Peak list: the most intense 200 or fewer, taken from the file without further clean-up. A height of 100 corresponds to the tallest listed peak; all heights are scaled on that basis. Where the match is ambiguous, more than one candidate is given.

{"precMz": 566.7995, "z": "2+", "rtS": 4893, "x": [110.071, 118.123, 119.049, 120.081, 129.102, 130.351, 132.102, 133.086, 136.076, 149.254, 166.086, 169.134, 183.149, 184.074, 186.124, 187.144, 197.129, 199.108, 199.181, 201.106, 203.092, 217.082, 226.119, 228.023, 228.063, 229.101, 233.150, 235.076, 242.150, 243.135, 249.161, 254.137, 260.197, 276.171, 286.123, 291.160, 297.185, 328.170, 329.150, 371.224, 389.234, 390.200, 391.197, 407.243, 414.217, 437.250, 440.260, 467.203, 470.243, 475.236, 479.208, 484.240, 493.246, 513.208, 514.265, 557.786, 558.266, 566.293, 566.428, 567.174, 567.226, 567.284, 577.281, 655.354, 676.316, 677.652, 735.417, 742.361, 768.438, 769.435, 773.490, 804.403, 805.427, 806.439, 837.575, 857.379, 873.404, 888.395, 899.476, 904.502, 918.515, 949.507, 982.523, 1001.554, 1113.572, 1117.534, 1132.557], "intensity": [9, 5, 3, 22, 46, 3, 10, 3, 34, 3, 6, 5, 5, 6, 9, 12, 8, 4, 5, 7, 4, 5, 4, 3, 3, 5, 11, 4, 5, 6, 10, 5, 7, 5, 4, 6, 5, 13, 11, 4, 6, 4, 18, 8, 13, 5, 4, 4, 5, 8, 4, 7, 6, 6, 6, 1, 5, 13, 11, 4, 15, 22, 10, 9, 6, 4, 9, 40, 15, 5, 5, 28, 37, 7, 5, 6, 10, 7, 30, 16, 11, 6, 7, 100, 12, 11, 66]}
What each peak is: 132.102 is y1, 201.106 is a2, 229.101 is b2, 260.197 is y2, 328.170 is b3, 805.427 is y7, 873.404 is b8, 904.502 is y8, 1001.554 is y9
Likeliest peptide: MPVSELTDKL [98%]
Monoisotopic mass: 1131.5846 Da
Error: -0.1 ppm
Intensity explained: 21%
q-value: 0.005
Likely also present: KFDPMGKYF, charge 2, m/z 566.78; its peaks: 166.086 is y1, 276.171 is b2, 329.150 is y2, 391.197 is b3, 514.265 is y4, 676.316 is b6, 742.361 is y6

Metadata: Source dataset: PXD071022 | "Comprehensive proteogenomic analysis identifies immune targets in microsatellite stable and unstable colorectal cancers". The sample originates from Homo sapiens. Recorded for this sample: material: primary tumor tissue (rectum); clinical group: rectum adenocarcinoma; extract: HLA class I peptides (W6/32 immunoprecipitation). The workflow contained no protease digestion step. Spectrometer: Orbitrap Ascend.